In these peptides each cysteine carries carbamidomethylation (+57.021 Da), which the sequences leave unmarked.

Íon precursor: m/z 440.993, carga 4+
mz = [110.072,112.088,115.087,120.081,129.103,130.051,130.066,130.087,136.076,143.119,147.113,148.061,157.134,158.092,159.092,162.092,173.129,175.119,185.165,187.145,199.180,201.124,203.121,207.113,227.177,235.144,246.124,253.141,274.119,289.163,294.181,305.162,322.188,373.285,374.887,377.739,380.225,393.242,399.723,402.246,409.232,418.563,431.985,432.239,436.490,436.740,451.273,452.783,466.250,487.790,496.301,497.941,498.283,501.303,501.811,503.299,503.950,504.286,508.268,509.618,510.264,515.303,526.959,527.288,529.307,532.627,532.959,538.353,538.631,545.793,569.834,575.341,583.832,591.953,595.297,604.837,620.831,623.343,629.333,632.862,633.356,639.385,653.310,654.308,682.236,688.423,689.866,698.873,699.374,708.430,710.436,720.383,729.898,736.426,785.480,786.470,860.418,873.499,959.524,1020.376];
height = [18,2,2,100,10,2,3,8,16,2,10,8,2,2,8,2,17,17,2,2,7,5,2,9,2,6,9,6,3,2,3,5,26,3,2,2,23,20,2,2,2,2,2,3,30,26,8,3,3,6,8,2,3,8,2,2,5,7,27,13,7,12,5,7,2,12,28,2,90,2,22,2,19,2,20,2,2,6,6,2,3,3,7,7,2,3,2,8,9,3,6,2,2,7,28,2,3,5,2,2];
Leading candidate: FSIRQIRQHSWFR, probability 0.99
PTMs: none; Elemental formula: C81H121N27O18; Monoisotopic mass: 1759.9383 Da; Intensity explained: 57%; Bond coverage: 9 of 12; From protein: Serine/threonine-protein kinase STK11 (STK11, Q15831); Position in protein: 298-310; Measured neutral mass: 1759.943 Da; Residues the ladder does not order: I3-R4, Q5-R7
Peak annotations: 110.072 (H immonium), 112.088 (R-NH3 immonium), 120.081 (F immonium), 158.092 (y1-NH3), 159.092 (W immonium), 173.129 (internal SI-CO), 175.119 (y1), 201.124 (internal SI), 207.113 (a2), 246.124 (y3-NH3++), 274.119 (internal SW), 305.162 (y2-NH3), 322.188 (y2), 418.563 (b10+++), 436.490 (precursor-H2O++++), 436.740 (precursor-NH3++++), 451.273 (b7++), 504.286 (b4), 508.268 (y3), 509.618 (y11+++), 515.303 (b8++), 538.631 (y12+++), 583.832 (b9++), 595.297 (y4), 629.333 (y9++), 698.873 (y10-NH3++), 699.374 (y10-NH3++ M+1), 720.383 (b11++), 860.418 (y6)

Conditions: Species: Homo sapiens. Protein digestion was performed with trypsin. Fragmentation | HCD.